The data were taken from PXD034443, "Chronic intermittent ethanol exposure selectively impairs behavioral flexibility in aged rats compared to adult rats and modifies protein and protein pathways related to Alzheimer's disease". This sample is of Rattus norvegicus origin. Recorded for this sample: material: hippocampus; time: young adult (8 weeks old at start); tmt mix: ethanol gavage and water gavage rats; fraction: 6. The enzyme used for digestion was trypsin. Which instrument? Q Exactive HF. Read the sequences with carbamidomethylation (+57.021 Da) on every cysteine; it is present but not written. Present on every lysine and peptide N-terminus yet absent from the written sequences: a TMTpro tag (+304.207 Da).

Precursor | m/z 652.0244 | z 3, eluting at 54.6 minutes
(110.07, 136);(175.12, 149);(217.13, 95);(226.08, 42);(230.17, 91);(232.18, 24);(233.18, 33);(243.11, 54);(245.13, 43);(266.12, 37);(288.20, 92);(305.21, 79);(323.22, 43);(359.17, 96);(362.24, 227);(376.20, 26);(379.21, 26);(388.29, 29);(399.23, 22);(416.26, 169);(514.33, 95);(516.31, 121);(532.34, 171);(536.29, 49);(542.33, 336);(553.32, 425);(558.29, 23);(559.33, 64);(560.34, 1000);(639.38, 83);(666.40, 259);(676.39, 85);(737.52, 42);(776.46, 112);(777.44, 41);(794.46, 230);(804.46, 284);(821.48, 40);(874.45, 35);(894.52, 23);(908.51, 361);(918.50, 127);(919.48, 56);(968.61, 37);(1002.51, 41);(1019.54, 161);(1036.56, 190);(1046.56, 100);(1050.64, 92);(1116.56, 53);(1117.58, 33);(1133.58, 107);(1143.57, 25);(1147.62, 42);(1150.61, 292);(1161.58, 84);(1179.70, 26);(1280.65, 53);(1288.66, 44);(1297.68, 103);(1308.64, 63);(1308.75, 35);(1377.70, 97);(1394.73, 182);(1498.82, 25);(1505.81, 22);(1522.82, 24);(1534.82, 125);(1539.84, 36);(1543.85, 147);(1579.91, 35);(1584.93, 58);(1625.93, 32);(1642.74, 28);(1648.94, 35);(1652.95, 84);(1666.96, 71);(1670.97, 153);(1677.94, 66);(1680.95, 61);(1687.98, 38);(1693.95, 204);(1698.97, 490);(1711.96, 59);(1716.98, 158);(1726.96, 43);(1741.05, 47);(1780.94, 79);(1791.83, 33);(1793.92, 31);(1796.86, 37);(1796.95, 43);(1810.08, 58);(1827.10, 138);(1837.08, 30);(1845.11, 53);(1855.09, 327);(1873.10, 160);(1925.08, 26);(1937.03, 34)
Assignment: GPTPFNQNQLHQLR - 99%
Calculated monoisotopic mass: 1953.0505 Da
Protein: SWI/SNF-related matrix-associated actin-dependent regulator of chromatin subfamily A member 4 (Smarca4, Q8K1P7)
Position in protein: 168-181
Species: Rattus norvegicus
Peak identities: 175.12 -> y1, 288.20 -> y2, 416.26 -> y3, 553.32 -> y4, 666.40 -> y5, 794.46 -> y6, 908.51 -> y7, 1036.56 -> y8, 1150.61 -> y9, 1297.68 -> y10, 1394.73 -> y11, 362.24 -> b1, 560.34 -> b3, 804.46 -> b5, 918.50 -> b6, 1046.56 -> b7, 1288.66 -> b9, 399.23 -> y3-NH3, 536.29 -> y4-NH3, 777.44 -> y6-NH3, 1019.54 -> y8-NH3, 1133.58 -> y9-NH3, 1280.65 -> y10-NH3, 1377.70 -> y11-NH3, 542.33 -> b3-H2O, 639.38 -> b4-H2O, 1143.57 -> b8-NH3, 532.34 -> a3, 776.46 -> a5, 217.13 -> internal PF-CO, 243.11 -> internal NQ, 245.13 -> internal PF, 266.12 -> internal HQ, 359.17 -> internal PFN, 379.21 -> internal QLH, 110.07 -> imm. H, 305.21 -> whole tag